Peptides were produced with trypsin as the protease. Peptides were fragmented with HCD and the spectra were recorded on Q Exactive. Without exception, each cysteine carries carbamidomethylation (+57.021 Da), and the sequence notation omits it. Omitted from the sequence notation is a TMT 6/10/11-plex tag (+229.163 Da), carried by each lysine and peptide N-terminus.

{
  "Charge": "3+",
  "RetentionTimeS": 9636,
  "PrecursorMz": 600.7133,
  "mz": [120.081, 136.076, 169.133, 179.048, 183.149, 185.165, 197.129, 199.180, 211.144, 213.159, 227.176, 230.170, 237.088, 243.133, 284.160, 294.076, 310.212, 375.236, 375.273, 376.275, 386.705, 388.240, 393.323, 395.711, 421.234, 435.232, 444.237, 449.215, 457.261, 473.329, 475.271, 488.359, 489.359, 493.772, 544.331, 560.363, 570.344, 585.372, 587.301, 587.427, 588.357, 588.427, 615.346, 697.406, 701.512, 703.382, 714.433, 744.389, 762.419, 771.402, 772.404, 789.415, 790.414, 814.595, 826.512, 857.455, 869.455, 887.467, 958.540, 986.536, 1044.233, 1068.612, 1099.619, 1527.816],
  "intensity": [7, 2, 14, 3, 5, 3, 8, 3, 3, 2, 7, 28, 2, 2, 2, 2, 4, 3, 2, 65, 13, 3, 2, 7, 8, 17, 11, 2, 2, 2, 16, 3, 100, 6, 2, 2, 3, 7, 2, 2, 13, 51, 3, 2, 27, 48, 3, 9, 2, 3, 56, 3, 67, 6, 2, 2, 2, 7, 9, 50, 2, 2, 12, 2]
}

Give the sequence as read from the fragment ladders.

In neutral form, the 3+ precursor at m/z 600.7133 has a mass of 1799.118 Da.

From the C-terminus, the y series, with water plus one proton (19.018) as its origin:
y1 376.275: +357.257 = K(+229.16)
y2 489.359: +113.084 = L/I
y3 588.427: +99.068 = V
y4 701.512: +113.085 = L/I
y5 814.595: +113.083 = L/I
Last y ion to whole peptide (MH+): 985.53 = an unread stretch

For the b series, read from the N-terminus and start from a proton (1.007):
b2 388.240: +387.233 = perhaps A + S, or G + T, after taking off the terminal +229.16 (order unknown)
b3 475.271: +87.031 = S
b4 588.357: +113.086 = L/I
b5 703.382: +115.025 = D
b6 790.414: +87.032 = S
b7 887.467: +97.053 = P
b8 986.536: +99.069 = V
b9 1099.619: +113.083 = L/I

What the steps support is <387.233>SLDSPVLLVLK; they leave the rest open. I and L are not distinguished.

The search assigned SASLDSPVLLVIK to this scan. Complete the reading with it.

Gap 387.233 -> (+229.16)-SA (387.232)
Total: 1799.117 Da calculated, 1799.118 Da from the precursor.

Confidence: very strong, 99%
Annotated peaks:
489.36	y2
790.41	b6
376.28	y1
772.40	b6-18
588.43	y3
986.54	b8
703.38	b5
230.17	whole tag
701.51	y4
475.27	b3
169.13	internal-PV-28
588.36	b4
1099.62	b9
958.54	a8
197.13	internal-PV
227.18	internal-LL
887.47	b7
814.60	y5
310.21	internal-PVL
185.17	internal-VL-28
199.18	internal-LL-28
570.34	b4-18
388.24	b2
213.16	internal-VL
762.42	a6
560.36	a4
284.16	internal-SPV
869.46	b7-18
457.26	b3-18